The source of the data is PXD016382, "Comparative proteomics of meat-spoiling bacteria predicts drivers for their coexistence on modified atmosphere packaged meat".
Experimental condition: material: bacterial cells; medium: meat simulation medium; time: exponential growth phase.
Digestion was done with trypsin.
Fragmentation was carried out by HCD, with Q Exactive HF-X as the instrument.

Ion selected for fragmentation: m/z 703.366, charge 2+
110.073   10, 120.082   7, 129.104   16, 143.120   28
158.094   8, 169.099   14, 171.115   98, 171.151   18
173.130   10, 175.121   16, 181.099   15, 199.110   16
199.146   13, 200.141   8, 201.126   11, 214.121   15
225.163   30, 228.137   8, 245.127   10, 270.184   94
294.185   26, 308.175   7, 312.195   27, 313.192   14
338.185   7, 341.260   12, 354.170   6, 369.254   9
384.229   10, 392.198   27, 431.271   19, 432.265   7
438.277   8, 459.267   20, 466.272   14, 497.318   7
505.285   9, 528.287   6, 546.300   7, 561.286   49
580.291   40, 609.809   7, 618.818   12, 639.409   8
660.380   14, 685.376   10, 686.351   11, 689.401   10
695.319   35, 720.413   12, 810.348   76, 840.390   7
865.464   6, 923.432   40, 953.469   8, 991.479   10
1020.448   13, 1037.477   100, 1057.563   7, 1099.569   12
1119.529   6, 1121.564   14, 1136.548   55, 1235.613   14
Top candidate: VAVVNLDDGGQYR, probability 99%
Modified residues: none; Chemical formula: C60H96N18O21; Calculated monoisotopic mass: 1404.6997 Da; Intensity explained: 59%; Observed mass: 1404.717 Da; Order not fixed by the main ion series: V1-A2, G9-Q11
Peak identities:
110.073   10 <n/a>, 120.082   7 <n/a>, 129.104   16 <n/a>, 143.120   28 <a2>
158.094   8 <y1-NH3>, 169.099   14 <n/a>, 171.115   98 <b2>, 171.151   18 <int(VV-CO)>
173.130   10 <n/a>, 175.121   16 <y1>, 181.099   15 <n/a>, 199.110   16 <n/a>
199.146   13 <int(VV)>, 200.141   8 <int(NL-CO)>, 201.126   11 <n/a>, 214.121   15 <int(VN)>
225.163   30 <n/a>, 228.137   8 <int(NL)>, 245.127   10 <n/a>, 270.184   94 <b3>
294.185   26 <n/a>, 308.175   7 <n/a>, 312.195   27 <n/a>, 313.192   14 <int(VVN)>
338.185   7 <y2>, 341.260   12 <a4>, 354.170   6 <n/a>, 369.254   9 <b4>
384.229   10 <int(AVVN)>, 392.198   27 <n/a>, 431.271   19 <n/a>, 432.265   7 <n/a>
438.277   8 <n/a>, 459.267   20 <n/a>, 466.272   14 <b5-NH3>, 497.318   7 <n/a>
505.285   9 <n/a>, 528.287   6 <n/a>, 546.300   7 <n/a>, 561.286   49 <n/a>
580.291   40 <y5>, 609.809   7 <n/a>, 618.818   12 <n/a>, 639.409   8 <n/a>
660.380   14 <n/a>, 685.376   10 <n/a>, 686.351   11 <n/a>, 689.401   10 <n/a>
695.319   35 <y6>, 720.413   12 <n/a>, 810.348   76 <y7>, 840.390   7 <n/a>
865.464   6 <n/a>, 923.432   40 <y8>, 953.469   8 <n/a>, 991.479   10 <n/a>
1020.448   13 <y9-NH3>, 1037.477   100 <y9>, 1057.563   7 <n/a>, 1099.569   12 <n/a>
1119.529   6 <y10-NH3>, 1121.564   14 <n/a>, 1136.548   55 <y10>, 1235.613   14 <y11>